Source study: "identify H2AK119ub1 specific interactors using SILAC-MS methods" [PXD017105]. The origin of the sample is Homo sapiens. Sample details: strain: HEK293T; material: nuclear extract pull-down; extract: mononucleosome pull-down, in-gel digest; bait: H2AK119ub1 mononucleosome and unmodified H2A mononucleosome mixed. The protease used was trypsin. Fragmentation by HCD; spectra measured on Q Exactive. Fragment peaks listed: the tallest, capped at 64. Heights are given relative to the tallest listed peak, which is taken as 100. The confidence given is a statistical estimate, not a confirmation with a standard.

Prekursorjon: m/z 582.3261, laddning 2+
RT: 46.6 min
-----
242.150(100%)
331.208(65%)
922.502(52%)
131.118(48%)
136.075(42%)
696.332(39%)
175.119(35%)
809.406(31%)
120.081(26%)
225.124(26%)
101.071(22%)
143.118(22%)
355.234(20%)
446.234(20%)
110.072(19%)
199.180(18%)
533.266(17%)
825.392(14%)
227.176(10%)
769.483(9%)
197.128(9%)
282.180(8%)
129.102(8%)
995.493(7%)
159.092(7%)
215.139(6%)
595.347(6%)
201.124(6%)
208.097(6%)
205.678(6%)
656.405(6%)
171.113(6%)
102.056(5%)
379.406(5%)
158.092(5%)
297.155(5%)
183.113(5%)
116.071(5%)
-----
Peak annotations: [(175.12, "y1"), (331.21, "y3"), (446.23, "y4"), (533.27, "y5"), (696.33, "y6"), (809.41, "y7"), (922.50, "y8"), (242.15, "b2"), (355.23, "b3"), (158.09, "y1-NH3"), (225.12, "b2-NH3"), (199.18, "int LL-CO"), (227.18, "int LL"), (101.07, "immonium Q"), (136.08, "immonium Y")]
Putative IDs:
1) LQLLYSN(deam)GVR: 99%
Modifications: deamidation on N7 | Molecular formula: C52H86N14O16 | Theoretical neutral mass: 1162.6346 Da | Mass error: +2.6 ppm | Intensity explained: 67% | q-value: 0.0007 | Residues the ladder does not order: L1-Q2, G8-V9